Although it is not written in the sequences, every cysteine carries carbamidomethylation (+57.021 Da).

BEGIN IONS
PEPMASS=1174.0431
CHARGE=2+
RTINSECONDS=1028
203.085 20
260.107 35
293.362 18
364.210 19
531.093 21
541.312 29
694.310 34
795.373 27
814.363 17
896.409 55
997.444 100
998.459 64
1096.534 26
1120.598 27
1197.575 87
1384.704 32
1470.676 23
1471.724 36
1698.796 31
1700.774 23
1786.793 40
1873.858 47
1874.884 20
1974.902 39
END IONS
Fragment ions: 694.310 is y7; 795.373 is y8; 896.409 is y9; 997.444 is y10; 1096.534 is y11; 1197.575 is y12; 1470.676 is y15; 1786.793 is y19; 1873.858 is y20; 1974.902 is y21; 203.085 is b2; 260.107 is b3
Candidate peptides: {"MAGLTSSGGN[Deamidated]SSVTVTTTSSNSSGR": 0.45, "MAGLTSSGGNSSVTVTTTSSNSSGR with an M+1 precursor": 0.15, "other": 0.40}
A deamidated peptide is hard to tell from a heavier isotope of the unmodified one.
Observed mass: 2346.072 Da

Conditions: Biological source: Mustela nigripes. Experimental condition: material: semen (pooled by diet group); method: C18 nanoLC 60 min, Orbitrap Exploris 480, data-dependent acquisition. Enzyme used for proteolysis: trypsin.